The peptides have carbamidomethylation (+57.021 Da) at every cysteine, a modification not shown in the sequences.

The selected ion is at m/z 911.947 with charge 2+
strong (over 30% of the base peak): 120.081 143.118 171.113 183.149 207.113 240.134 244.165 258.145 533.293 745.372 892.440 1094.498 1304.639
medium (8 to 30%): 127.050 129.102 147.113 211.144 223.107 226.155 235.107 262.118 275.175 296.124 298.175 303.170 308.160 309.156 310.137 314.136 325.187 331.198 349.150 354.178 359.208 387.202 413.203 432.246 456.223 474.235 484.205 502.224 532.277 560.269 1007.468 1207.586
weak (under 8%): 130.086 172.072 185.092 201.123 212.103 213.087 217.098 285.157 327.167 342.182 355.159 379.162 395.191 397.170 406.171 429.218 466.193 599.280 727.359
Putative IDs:
#1 GLSFNPISDFPDTTSPK: high
Elemental formula: C82H123N19O28 | Protein's organism: Homo sapiens | Stretches of unproven order: G1-L2, F4-N5, P11-D12
Ions assigned: 120.08 -> immonium F; 129.10 -> y1-18; 130.09 -> y1-17; 143.12 -> a2; 147.11 -> y1; 171.11 -> b2; 183.15 -> int. PI-28; 185.09 -> int. SP; 201.12 -> int. LS; 207.11 -> int. SF-28; 211.14 -> int. PI; 212.10 -> int. NP; 213.09 -> int. PD; 217.10 -> int. SF-18; 226.16 -> y2-18; 235.11 -> int. SF; 240.13 -> b3-18; 244.17 -> y2; 258.15 -> b3; 262.12 -> int. FN; 296.12 -> int. PDT-18; 298.18 -> int. PIS; 314.14 -> int. PDT; 325.19 -> int. NPI; 331.20 -> y3; 349.15 -> int. SFN; 387.20 -> b4-18; 413.20 -> int. PISD; 432.25 -> y4; 502.22 -> b5-17; 533.29 -> y5; 560.27 -> int. PISDF; 599.28 -> b6-17; 727.36 -> y7-18; 745.37 -> y7; 892.44 -> y8; 1007.47 -> y9; 1094.50 -> y10; 1207.59 -> y11; 1304.64 -> y12

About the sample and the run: The sample was taken from Homo sapiens. Recorded for this sample: material: PBMC culture supernatant; treatment: inflammatory stimulation plus dexamethasone; method: Q Exactive LC-MS/MS. Fragmentation method: HCD.